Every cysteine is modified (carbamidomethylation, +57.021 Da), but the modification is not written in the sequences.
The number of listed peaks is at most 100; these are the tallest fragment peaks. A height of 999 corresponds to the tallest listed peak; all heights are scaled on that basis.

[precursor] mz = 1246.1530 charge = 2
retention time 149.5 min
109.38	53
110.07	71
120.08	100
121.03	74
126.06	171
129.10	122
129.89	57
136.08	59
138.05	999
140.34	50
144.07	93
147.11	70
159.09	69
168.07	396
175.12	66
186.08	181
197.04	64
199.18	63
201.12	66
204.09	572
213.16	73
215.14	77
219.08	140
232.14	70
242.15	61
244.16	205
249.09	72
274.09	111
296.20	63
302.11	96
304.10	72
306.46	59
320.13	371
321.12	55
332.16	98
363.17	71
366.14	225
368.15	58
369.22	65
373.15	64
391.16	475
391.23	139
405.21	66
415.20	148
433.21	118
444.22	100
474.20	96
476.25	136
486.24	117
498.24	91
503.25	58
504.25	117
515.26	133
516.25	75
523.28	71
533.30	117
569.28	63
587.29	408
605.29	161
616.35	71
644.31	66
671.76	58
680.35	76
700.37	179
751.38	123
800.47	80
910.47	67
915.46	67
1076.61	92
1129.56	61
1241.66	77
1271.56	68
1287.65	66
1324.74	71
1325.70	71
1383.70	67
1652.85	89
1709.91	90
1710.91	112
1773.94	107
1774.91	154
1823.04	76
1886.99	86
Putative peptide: ATM[+15.9949]ALTLGGTAYAIYLLAM[+15.9949]AAFPK 98%
PTMs: oxidation on M3 and oxidation on M19
Theoretical neutral mass: 2490.2902 Da
Error: +0.5 ppm
From protein: Cytochrome c oxidase subunit 7A2, mitochondrial (Cox7a2, P48771)
Protein positions: 57-80
Taxon: Mus musculus
Ions assigned:
120.08 Imm-F
129.10 y(1)-H2O
136.08 Imm-Y
147.11 y(1)
244.16 y(2)
302.11 b(3)-H2O
320.13 b(3)
332.16 M[+15.9949]AL internal
363.17 a(4)
373.15 b(4)-H2O
391.16 b(4)
391.23 y(3)
433.21 TM[+15.9949]AL internal
476.25 a(5)
486.24 b(5)-H2O
504.25 b(5)
533.30 y(5)
587.29 b(6)-H2O
605.29 b(6)
616.35 y(6)-CH4SO
680.35 y(6)
700.37 b(7)-H2O
751.38 y(7)
800.47 y(8)-CH4SO
915.46 b(10)-H2O
1076.61 y(10)-CH4SO
1324.74 y(12)
1773.94 y(17)
1886.99 y(18)

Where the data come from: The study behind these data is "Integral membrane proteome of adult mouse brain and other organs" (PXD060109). Organism(s): Mus musculus. The sample: genotype: wild type; material: kidney; extract: integral membrane fraction (carbonate-extracted); time: adult. Protein cleavage by trypsin.